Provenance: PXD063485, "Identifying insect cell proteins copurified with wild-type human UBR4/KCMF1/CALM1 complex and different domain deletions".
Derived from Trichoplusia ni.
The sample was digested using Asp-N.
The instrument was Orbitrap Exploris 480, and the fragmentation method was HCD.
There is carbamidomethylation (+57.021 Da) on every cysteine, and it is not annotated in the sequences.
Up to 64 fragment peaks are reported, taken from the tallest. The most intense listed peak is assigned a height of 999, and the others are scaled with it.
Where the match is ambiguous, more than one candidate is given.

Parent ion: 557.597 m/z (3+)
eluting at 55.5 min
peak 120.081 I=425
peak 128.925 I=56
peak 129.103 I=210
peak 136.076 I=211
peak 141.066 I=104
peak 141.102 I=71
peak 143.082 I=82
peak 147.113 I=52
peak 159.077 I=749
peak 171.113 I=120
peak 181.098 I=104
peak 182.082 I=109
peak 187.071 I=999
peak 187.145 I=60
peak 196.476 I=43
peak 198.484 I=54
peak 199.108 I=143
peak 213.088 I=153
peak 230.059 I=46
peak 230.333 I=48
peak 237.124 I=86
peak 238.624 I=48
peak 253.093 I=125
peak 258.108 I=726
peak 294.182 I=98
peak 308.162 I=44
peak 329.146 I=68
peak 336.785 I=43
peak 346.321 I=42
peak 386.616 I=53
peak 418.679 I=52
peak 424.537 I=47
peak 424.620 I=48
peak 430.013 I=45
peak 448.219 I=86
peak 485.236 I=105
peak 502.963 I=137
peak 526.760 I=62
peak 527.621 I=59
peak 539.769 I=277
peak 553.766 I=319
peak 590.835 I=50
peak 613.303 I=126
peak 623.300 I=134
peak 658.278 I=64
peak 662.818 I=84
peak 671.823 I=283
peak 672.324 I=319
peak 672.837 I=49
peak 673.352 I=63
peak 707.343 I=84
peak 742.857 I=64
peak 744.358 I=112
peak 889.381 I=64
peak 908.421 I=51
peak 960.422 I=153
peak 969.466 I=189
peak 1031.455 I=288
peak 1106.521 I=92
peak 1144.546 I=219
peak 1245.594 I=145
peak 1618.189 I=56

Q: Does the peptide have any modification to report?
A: Modifications to report: none.

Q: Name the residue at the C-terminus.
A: It is alanine (A).

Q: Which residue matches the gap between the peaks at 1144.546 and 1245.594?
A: Between the peaks lies a gap of 101.048, matching threonine (T), for which the residue mass is 101.048.

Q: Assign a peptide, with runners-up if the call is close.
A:
1. DAAAPTLAADREDHFA (99%)

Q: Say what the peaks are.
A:
120.081  immonium F
143.082  internal-AA
159.077  a(2)
171.113  internal-PT-CO
181.098  internal-PT-H2O
187.071  b(2)
199.108  internal-PT
237.124  y(2)
253.093  internal-DH
258.108  b(3)
329.146  b(4)
623.300  y(11) 2+
662.818  y(12)-H2O 2+
671.823  y(12) 2+
672.324  y(12) 2+ iso1
707.343  y(13) 2+
742.857  y(14) 2+
889.381  y(7)
960.422  y(8)
1031.455  y(9)
1144.546  y(10)
1245.594  y(11)

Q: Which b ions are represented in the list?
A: b2, b3 and b4.

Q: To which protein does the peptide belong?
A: Pre-mRNA-processing-splicing factor 8 (LOC113502029, A0A7E5WFK0), residues 2349 to 2364.